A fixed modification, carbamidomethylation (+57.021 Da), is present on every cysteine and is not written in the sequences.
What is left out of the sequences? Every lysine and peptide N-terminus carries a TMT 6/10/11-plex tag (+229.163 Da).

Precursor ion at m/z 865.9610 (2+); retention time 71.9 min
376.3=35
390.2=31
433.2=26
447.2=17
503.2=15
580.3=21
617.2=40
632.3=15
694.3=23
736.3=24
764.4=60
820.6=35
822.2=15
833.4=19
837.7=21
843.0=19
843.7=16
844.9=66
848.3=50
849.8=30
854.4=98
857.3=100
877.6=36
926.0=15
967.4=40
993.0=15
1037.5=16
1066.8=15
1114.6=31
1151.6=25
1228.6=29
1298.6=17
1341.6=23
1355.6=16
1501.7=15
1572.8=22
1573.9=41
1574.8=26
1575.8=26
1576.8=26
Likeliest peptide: CLNFLCNFGK [high, 99%]
Modified residues: only the fixed ones | Formula: C72[13C]8H125N17[15N]2O19S2 | Theoretical neutral mass: 1729.9050 Da | Precursor error: +1.4 ppm | Bond coverage: 9 of 9 | Source protein: Integrin alpha-4 (ITGA4, P13612) | Protein's organism: Homo sapiens | Termini: one end was not made by the enzyme | Stretches of unproven order: none
Peak annotations:
376.3=35 (y1)
390.2=31 (b1)
433.2=26 (y2)
447.2=17 (?)
503.2=15 (b2)
580.3=21 (y3)
617.2=40 (b3)
632.3=15 (?)
694.3=23 (y4)
736.3=24 (a4)
764.4=60 (b4)
820.6=35 (?)
822.2=15 (?)
833.4=19 (?)
837.7=21 (?)
843.0=19 (?)
843.7=16 (?)
844.9=66 (?)
848.3=50 (?)
849.8=30 (?)
854.4=98 (y5)
857.3=100 (precursor-H2O++)
877.6=36 (b5)
926.0=15 (?)
967.4=40 (y6)
993.0=15 (?)
1037.5=16 (b6)
1066.8=15 (?)
1114.6=31 (y7)
1151.6=25 (b7)
1228.6=29 (y8)
1298.6=17 (b8)
1341.6=23 (y9)
1355.6=16 (b9)
1501.7=15 (?)
1572.8=22 (?)
1573.9=41 (?)
1574.8=26 (?)
1575.8=26 (?)
1576.8=26 (?)

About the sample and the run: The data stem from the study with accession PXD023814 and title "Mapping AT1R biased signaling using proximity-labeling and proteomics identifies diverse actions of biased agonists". Source species: Homo sapiens. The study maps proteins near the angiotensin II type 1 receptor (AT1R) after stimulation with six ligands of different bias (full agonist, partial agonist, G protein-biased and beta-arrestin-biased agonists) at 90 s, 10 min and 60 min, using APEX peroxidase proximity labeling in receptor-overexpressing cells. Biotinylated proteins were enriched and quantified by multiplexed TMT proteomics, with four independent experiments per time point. Conditions of this sample: material: cells (streptavidin-enriched proximity-labeled proteins); genotype: doxycycline-inducible AT1R-APEX overexpression; extract: biotin-streptavidin enrichment; method: TMT multiplexed labeling, Orbitrap. The protease here was trypsin. The data were collected using CID fragmentation. The fragment scans are low resolution (about ±0.5 m/z).